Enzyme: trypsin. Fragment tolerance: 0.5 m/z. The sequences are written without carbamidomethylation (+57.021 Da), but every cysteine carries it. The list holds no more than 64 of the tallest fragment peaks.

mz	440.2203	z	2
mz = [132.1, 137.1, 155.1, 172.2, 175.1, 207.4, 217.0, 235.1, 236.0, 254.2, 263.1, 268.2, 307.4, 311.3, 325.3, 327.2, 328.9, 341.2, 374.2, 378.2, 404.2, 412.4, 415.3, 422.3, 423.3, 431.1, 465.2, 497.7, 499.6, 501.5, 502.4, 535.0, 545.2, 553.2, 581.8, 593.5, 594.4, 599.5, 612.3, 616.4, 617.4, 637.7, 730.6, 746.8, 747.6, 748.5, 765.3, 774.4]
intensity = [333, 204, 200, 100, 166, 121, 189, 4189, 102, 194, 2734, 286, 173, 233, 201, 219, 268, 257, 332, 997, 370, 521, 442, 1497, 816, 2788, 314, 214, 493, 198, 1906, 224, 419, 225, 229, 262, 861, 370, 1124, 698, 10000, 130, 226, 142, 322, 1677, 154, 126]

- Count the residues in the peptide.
  The peptide has 7 residues.

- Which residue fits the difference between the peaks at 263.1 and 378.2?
  Taking the difference yields 115.1, in agreement with aspartate (D), residue mass 115.0.

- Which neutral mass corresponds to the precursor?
  The neutral mass is 878.426 Da, from (m/z − 1.00728) × 2.

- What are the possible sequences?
  DFDSFK(+8.01)I, probability 99%

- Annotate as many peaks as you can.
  {"y5": 617.4, "a2": 235.1, "prec-H2O^2+": 431.1, "b2": 263.1, "y4": 502.4, "b6": 748.5, "b5": 612.3, "b3": 378.2, "y3": 415.3, "y1": 132.1, "b4": 465.2, "y2": 268.2}

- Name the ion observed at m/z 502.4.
  Ion: y4. m/z: 502.4. Corresponds to the last 4 residues (SFKI), charge 1+.